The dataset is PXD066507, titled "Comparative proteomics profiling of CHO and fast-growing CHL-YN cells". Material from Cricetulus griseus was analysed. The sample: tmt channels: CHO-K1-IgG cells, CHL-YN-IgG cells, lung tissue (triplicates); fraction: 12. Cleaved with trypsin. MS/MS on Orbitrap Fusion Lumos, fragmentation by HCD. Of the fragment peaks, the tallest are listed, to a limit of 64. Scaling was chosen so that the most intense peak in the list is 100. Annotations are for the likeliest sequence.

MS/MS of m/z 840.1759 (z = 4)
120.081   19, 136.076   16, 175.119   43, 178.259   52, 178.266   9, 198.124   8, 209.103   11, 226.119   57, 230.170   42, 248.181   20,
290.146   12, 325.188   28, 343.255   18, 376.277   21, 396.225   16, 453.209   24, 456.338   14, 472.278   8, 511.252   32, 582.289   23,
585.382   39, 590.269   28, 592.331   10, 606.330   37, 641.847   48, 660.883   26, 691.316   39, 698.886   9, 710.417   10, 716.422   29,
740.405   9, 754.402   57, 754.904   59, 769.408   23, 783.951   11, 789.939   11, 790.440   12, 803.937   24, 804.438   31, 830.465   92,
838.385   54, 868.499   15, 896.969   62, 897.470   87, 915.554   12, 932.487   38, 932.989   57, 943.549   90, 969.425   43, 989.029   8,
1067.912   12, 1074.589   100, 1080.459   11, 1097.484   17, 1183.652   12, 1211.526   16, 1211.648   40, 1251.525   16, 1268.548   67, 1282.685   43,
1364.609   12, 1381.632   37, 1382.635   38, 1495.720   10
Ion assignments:
175.119,y1 +R
290.146,y2 +D
453.209,y3 +Y
590.269,y4 +H
691.316,y5 +T
838.385,y6 +F
969.425,y7 +M
1097.484,y8 +Q
1211.526,y9 +N
1268.548,y10 +G
1381.632,y11 +L
343.255,b1 +[TMT6plex]-L
456.338,b2 +L
585.382,b3 +E
716.422,b4 +M
830.465,b5 +N
943.549,b6 +L
1074.589,b7 +M
1211.648,b8 +H
606.330,b8(2+)
1282.685,b9 +A
641.847,b9(2+)
754.402,b11(2+) +PQ
803.937,b12(2+) +V
896.969,b14(2+) +AD
932.487,b15(2+) +A
989.029,b16(2+) +I
1080.459,y8-NH3
1251.525,y10-NH3
1364.609,y11-NH3
915.554,a6
1183.652,a8
198.124,int. PQ-CO
209.103,int. HA
226.119,int. PQ
325.188,int. PQV
396.225,int. APQV
511.252,int. PQVAD
582.289,int. PQVADA
120.081,immonium F
136.076,immonium Y
230.170,tag ion
754.904,b11(2+) iso1
804.438,b12(2+) iso1
897.470,b14(2+) iso1
932.989,b15(2+) iso1
1382.635,y11 iso1
Proposed peptides: {"[TMT6plex]-LLEMNLMHAPQVADAILGNQMFTHYDR": 0.99}
Calculated mass: 3356.6671 Da | Explained intensity: 86% | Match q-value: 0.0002 | Measured neutral mass: 3356.674 Da